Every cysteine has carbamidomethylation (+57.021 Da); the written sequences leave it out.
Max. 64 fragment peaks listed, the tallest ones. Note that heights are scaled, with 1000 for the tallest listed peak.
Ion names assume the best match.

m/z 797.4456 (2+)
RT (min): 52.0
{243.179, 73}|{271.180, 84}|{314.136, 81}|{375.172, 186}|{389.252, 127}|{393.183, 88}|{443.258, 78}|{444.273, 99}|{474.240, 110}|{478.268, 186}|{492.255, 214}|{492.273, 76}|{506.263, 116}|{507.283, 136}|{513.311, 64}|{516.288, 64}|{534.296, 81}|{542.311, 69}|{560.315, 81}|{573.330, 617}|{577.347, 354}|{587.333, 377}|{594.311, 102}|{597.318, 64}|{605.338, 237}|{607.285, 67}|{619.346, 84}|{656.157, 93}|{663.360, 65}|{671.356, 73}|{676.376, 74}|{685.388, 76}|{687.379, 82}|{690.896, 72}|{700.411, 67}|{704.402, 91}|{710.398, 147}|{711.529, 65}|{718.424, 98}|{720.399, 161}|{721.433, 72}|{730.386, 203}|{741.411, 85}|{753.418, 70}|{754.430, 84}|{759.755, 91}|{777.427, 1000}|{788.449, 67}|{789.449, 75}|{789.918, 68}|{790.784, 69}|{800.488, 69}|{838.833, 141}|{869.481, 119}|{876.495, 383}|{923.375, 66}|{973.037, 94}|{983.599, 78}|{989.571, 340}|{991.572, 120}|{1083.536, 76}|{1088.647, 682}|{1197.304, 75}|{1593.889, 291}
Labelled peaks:
y7 777.43
y10 1088.65
y5 573.33
y8 876.50
b6-H2O 587.33
y9 989.57
b6 605.34
a5 478.27
y6 720.40
b5 506.26
b7 718.42
internal-AGTY 393.18
internal-PSE 314.14
b7-H2O 700.41
prec-H2O(2+) 788.45
Call: IAGTYVLVGFPSEIK
Probability correct: 90%
Modifications: none | Precursor mass error: -3.0 ppm | Intensity explained: 47% | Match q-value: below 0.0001 | Observed mass: 1592.877 Da | Order not fixed by the main ion series: I1-Y5, P11-K15

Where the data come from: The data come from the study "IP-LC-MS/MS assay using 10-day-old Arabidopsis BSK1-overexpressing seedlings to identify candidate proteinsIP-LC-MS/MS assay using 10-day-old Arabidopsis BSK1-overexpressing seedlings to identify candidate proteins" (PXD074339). The sample originates from Arabidopsis thaliana. Conditions of this sample: material: seedlings; time: 10 days; extract: anti-GFP immunoprecipitation. Digestion was done with trypsin. Spectra were acquired by CID fragmentation; the instrument was timsTOF Pro.